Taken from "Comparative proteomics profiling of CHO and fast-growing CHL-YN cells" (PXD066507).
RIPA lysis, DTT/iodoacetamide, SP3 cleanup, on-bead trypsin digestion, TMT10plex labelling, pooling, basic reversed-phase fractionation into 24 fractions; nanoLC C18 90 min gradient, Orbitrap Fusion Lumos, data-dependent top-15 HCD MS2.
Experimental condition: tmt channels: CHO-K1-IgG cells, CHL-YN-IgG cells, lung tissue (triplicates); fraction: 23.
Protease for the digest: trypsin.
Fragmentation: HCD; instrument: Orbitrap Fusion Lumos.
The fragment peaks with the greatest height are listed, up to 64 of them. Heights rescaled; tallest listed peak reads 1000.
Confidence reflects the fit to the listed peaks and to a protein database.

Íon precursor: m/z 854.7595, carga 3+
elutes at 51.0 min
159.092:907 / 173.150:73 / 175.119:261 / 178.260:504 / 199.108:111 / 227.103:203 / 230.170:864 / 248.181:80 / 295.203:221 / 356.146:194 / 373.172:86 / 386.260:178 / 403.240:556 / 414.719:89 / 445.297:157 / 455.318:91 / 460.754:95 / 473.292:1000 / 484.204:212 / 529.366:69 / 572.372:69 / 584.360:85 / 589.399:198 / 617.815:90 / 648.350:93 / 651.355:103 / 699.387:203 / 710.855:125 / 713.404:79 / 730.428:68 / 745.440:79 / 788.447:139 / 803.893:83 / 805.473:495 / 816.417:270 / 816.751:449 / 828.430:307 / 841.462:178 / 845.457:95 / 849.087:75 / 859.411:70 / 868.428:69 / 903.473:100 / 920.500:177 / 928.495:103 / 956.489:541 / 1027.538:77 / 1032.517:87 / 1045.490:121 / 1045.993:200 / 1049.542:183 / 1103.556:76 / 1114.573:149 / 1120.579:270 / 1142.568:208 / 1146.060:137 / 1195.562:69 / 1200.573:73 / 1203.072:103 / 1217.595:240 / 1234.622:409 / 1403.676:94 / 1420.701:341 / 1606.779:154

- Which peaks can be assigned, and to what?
  175.119 -> y1, 589.399 -> y3, 295.203 -> y3^2, 805.473 -> y5, 403.240 -> y5^2, 920.500 -> y6, 460.754 -> y6^2, 1049.542 -> y7, 1120.579 -> y8, 1234.622 -> y9, 617.815 -> y9^2, 1420.701 -> y10, 710.855 -> y10^2, 1606.779 -> y11, 803.893 -> y11^2, 1045.490 -> y15^2, 816.417 -> y16^3, 473.292 -> b2, 699.387 -> b4, 828.430 -> b5, 414.719 -> b5^2, 956.489 -> b6, 1142.568 -> b7, 572.372 -> y3-17, 788.447 -> y5-17, 903.473 -> y6-17, 1032.517 -> y7-17, 1103.556 -> y8-17, 1217.595 -> y9-17, 1403.676 -> y10-17, 859.411 -> y12-17^2, 445.297 -> a2, 928.495 -> a6, 1114.573 -> a7, 849.087 -> prec-17^3, 199.108 -> internal PE-28, 227.103 -> internal PE, 356.146 -> internal PEE, 455.318 -> internal K[+229.1629]P, 484.204 -> internal PEEQ, 584.360 -> internal K[+229.1629]PE, 713.404 -> internal K[+229.1629]PEE, 159.092 -> immonium W, 230.170 -> cleaved tag, 816.751 -> y16^3+i, 1045.993 -> y15^2+i

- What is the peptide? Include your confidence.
  DK[+229.1629]PEEQWWNAEDSEGK[+229.1629]R (prob. 0.99)